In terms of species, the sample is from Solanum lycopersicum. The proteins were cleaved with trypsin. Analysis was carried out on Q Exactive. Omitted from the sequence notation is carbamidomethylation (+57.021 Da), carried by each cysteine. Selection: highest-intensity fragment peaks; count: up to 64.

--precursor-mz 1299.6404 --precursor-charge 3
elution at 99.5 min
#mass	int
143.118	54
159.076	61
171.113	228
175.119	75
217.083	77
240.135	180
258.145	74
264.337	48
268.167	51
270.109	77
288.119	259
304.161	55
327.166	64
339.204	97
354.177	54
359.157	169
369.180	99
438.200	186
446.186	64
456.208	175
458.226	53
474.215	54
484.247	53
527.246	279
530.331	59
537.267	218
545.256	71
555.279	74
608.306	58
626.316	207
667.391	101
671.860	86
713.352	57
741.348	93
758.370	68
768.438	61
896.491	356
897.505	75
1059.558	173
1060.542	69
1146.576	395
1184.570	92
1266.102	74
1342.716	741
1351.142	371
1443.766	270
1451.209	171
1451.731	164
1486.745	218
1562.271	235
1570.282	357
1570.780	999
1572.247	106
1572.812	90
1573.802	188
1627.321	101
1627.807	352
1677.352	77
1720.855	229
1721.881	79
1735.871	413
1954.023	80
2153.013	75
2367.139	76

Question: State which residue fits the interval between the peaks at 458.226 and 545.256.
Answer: Observed 87.030, residue mass 87.032, matched to serine (S).

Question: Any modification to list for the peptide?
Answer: Modifications to report: none.

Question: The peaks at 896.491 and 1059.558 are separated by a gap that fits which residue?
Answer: A residue mass of 163.063, that of tyrosine (Y), matches the observed gap of 163.067.

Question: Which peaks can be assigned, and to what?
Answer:
175.12 → y1 +R
304.16 → y2 +E
530.33 → y4 +LL
667.39 → y5 +H
768.44 → y6 +T
896.49 → y8 +GA
1059.56 → y9 +Y
1342.72 → y12 +PVS
671.86 → y12 2+
1443.77 → y13 +T
1572.81 → y14 +E
1735.87 → y15 +Y
2153.01 → y19
2367.14 → y21 +VD
1570.28 → y29 2+
1627.32 → y30 2+ +N
171.11 → b2 +VA
258.15 → b3 +S
458.23 → b5 +EA
545.26 → b6 +S
758.37 → b8 +VN
240.14 → b3-H2O
369.18 → b4-H2O
527.25 → b6-H2O
626.32 → b7-H2O
741.35 → b8-NH3
143.12 → a2
159.08 → int AS
217.08 → int SE
270.11 → int ASE-H2O
288.12 → int ASE
327.17 → int PAAS
354.18 → int NPAA
359.16 → int ASEA
1570.78 → y29 2+ 13C

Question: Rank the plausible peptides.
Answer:
1. VASEASVNPAASIGLYVDCGSIYETPVSYGATHLLER	0.99

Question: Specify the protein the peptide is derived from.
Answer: Uncharacterized protein (LOC101262892, A0A3Q7J3G4), residues 86 to 122.

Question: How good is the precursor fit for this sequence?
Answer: Compared with the calculated m/z (1299.6386), the error amounts to +1.4 ppm.

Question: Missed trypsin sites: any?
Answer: None were missed.